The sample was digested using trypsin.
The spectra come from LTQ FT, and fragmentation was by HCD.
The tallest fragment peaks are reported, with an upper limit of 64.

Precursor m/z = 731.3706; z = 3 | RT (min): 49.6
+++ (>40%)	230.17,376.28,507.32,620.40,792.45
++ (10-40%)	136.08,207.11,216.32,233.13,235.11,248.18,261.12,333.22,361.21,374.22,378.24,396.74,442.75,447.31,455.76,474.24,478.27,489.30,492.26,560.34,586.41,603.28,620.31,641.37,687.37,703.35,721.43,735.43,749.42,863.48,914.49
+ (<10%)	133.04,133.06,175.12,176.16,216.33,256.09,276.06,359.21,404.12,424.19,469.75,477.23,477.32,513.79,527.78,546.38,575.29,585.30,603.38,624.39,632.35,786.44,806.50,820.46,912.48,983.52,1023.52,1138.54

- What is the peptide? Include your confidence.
  MK(tmt)PYYAADC(cam)AGDLMK(tmt)
How sure: 0.99

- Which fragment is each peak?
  {"133.04": "imm C(cam)", "136.08": "imm Y", "207.11": "int YA-CO", "230.17": "intact tag", "233.13": "int PY-CO", "235.11": "int YA", "261.12": "int PY", "276.06": "int DC(cam)", "359.21": "y4-H2O^2", "376.28": "y1", "404.12": "int DC(cam)AG", "424.19": "int PYY", "489.30": "b2", "492.26": "b6^2", "507.32": "y2", "527.78": "b7^2", "585.30": "b8^2", "620.40": "y3", "721.43": "a4", "735.43": "y4", "749.42": "b4", "792.45": "y5", "863.48": "y6", "912.48": "b5", "983.52": "b6", "1023.52": "y7", "1138.54": "y8"}

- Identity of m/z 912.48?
  It is b5 at m/z 912.48: the first 5 residues (MKPYY), charge 1+.

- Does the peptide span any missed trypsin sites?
  None.

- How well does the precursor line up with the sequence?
  Calculated m/z: 731.3700; error: +0.8 ppm.

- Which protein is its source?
  Hemocyanin type 1 (A0A7R6RYX0), residues 3147 to 3161.